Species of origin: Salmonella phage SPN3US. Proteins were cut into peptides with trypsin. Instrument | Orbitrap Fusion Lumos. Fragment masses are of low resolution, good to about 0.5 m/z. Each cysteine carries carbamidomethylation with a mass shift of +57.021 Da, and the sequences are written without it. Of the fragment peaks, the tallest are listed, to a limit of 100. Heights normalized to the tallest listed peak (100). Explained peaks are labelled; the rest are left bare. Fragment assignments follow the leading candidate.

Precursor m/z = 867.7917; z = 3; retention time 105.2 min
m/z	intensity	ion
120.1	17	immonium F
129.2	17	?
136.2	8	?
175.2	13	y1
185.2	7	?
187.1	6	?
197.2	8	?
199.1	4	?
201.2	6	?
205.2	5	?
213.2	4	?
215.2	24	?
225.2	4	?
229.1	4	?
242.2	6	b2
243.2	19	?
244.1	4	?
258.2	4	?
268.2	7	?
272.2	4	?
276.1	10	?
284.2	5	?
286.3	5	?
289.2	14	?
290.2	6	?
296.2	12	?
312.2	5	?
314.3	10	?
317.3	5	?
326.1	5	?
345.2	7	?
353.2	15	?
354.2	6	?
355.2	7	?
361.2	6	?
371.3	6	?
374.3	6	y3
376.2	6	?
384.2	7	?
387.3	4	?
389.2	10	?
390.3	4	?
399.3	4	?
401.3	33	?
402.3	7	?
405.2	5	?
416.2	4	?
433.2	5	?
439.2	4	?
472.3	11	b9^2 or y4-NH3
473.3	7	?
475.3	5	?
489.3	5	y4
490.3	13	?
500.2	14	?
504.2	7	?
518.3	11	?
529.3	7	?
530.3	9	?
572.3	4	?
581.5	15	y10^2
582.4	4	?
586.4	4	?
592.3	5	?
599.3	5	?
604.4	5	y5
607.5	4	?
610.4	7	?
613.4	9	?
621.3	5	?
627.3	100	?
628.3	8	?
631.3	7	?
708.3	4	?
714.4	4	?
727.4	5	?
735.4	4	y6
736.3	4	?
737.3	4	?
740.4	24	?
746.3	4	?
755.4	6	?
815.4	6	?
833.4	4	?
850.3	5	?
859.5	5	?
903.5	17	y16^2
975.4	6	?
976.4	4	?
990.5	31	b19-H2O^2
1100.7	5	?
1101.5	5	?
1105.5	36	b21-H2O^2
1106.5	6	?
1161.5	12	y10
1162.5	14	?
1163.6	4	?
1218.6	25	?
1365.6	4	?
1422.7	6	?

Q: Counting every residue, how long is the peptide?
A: Its length is 24 residues.

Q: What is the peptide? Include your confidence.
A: {"LKPGEALSFIDGLVPDTLMDDAKR": "99%"}

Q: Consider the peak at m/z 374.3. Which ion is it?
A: m/z 374.3 is due to y3, that is, the last 3 residues (AKR), charge 1+.

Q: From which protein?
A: Putative DNA-directed RNA polymerase beta subunit 5 (SPN3US_0241, G5DEY4), residues 997 to 1020.

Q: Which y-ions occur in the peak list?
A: y1, y3, y4, y5, y6, y10 and y16.